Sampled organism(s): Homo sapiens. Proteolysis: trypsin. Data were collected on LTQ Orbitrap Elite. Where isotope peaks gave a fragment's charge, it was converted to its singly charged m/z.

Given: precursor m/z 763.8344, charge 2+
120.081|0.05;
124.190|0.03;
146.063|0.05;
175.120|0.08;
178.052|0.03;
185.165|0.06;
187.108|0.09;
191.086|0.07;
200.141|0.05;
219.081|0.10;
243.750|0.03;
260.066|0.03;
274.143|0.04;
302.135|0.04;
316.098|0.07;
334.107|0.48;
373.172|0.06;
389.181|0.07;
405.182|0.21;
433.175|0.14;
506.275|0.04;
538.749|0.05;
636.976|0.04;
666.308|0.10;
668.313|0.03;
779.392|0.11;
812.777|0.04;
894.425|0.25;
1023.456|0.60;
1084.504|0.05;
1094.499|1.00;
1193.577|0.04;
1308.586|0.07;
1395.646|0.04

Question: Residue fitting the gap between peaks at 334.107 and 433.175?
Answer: Between the peaks lies a gap of 99.068, matching valine (V), for which the residue mass is 99.068.

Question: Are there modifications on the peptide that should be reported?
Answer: Yes, this peptide carries carbamidomethylation on C9.

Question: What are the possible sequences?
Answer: MSDVAEDLC[Carbamidomethyl]SMLR 99%

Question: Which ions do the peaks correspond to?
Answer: y1 at 175.120, y4 at 506.275, y5 at 666.308, y6 at 779.392, y7 at 894.425, y8 at 1023.456, y9 at 1094.499, y10 at 1193.577, y11 at 1308.586, y12 at 1395.646, b2 at 219.081, b3 at 334.107, b4 at 433.175, y9-H2O++ at 538.749, b3-H2O at 316.098, a2 at 191.086, a4 at 405.182, internal SDV at 302.135, internal SDVA at 373.172

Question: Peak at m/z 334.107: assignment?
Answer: The peak at m/z 334.107 belongs to b3, i.e. the first 3 residues (MSD), charge 1+.